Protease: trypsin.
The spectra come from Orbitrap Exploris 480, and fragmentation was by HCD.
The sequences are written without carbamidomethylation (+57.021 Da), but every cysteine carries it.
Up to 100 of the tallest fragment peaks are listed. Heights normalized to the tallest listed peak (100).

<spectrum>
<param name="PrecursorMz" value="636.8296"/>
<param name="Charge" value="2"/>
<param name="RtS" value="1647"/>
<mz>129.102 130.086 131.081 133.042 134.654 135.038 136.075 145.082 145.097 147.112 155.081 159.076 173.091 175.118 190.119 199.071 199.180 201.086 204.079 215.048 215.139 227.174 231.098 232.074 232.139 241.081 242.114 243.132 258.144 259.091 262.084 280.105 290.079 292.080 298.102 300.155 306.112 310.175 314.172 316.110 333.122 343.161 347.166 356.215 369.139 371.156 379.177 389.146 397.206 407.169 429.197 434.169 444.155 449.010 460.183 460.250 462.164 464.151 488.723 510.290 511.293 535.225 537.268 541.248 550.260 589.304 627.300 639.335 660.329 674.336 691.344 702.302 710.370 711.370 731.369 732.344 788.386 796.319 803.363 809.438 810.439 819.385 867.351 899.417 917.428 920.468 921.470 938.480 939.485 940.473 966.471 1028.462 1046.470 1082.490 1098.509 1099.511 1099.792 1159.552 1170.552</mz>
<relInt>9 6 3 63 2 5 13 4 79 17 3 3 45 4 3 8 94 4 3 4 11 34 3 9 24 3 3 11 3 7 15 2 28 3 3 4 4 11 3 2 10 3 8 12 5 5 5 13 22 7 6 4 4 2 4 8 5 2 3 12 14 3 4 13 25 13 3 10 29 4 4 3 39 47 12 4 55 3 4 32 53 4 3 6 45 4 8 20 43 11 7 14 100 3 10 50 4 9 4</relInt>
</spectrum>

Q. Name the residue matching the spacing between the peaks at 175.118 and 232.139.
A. The peaks are 57.021 apart, matching glycine (G) with residue mass 57.021.

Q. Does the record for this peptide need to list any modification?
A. None.

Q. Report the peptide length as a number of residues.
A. Length: 12 residues.

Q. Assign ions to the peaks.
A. 175.12 is y1 +R, 232.14 is y2 +G, 347.17 is y3 +D, 460.25 is y4 +L, 660.33 is y6 +AE, 731.37 is y7 +A, 788.39 is y8 +G, 917.43 is y9 +E, 1046.47 is y10 +E, 1159.55 is y11 +I, 227.17 is b2 +II, 356.22 is b3 +E, 899.42 is y9-H2O, 1028.46 is y10-H2O, 199.18 is a2, 298.10 is internal-EEG-H2O, 314.17 is internal-AEL, 316.11 is internal-EEG, 429.20 is internal-IEEG

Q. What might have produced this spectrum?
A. IIEEGAAELDGR
Assignment confidence: 0.90
Alternative assignments: none in contention